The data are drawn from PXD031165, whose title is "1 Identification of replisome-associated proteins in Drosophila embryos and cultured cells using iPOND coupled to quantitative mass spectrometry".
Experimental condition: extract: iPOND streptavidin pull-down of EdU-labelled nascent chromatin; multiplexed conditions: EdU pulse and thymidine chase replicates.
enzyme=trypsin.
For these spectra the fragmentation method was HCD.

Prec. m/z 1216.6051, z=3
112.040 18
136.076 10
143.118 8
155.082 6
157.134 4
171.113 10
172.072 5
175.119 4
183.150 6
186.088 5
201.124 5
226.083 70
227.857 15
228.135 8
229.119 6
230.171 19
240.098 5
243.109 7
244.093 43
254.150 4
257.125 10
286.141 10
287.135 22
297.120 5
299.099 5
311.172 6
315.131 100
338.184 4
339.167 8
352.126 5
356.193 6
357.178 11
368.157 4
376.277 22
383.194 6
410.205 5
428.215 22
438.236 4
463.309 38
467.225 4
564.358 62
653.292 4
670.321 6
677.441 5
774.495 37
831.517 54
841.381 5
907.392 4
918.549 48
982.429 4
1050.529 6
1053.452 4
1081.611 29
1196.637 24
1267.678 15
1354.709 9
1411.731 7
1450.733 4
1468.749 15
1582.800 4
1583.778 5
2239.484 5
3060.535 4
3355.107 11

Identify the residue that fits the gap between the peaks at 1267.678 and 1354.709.
Here the gap is 87.031, a match for serine (S) with its residue mass of 87.032.

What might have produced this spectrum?
[+42.0106]-SNAINQNGTGLEQQVAGLDLNGGSADYSGPITSK[+229.1629] (very strong)

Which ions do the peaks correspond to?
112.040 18 ?
136.076 10 immonium Y
143.118 8 internal GL-CO
155.082 6 internal GP
157.134 4 ?
171.113 10 internal GL
172.072 5 internal NG
175.119 4 ?
183.150 6 ?
186.088 5 internal NA
201.124 5 internal LD-CO
226.083 70 b2-H2O
227.857 15 ?
228.135 8 internal IN
229.119 6 internal LD
230.171 19 whole tag
240.098 5 ?
243.109 7 internal NQ
244.093 43 b2
254.150 4 ?
257.125 10 internal QQ
286.141 10 internal GLD
287.135 22 a3
297.120 5 b3-H2O
299.099 5 ?
311.172 6 ?
315.131 100 b3
338.184 4 ?
339.167 8 ?
352.126 5 ?
356.193 6 internal INQ
357.178 11 internal AGLD
368.157 4 ?
376.277 22 y1
383.194 6 ?
410.205 5 b4-H2O
428.215 22 b4
438.236 4 ?
463.309 38 y2
467.225 4 ?
564.358 62 y3
653.292 4 b6-NH3
670.321 6 b6
677.441 5 y4
774.495 37 y5
831.517 54 y6
841.381 5 b8
907.392 4 ?
918.549 48 y7
982.429 4 b10-NH3
1050.529 6 ?
1053.452 4 ?
1081.611 29 y8
1196.637 24 y9
1267.678 15 y10
1354.709 9 y11
1411.731 7 y12
1450.733 4 y13-H2O
1468.749 15 y13
1582.800 4 y14
1583.778 5 ?
2239.484 5 ?
3060.535 4 ?
3355.107 11 ?

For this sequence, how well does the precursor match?
Theoretical m/z = 1216.6044, thus error = +0.6 ppm.

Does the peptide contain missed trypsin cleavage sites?
None were missed.

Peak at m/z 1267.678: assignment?
m/z 1267.678 corresponds to y10, i.e. the last 10 residues (ADYSGPITSK), charge 1+.

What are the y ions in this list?
y1, y2, y3, y4, y5, y6, y7, y8, y9, y10, y11, y12, y13 and y14.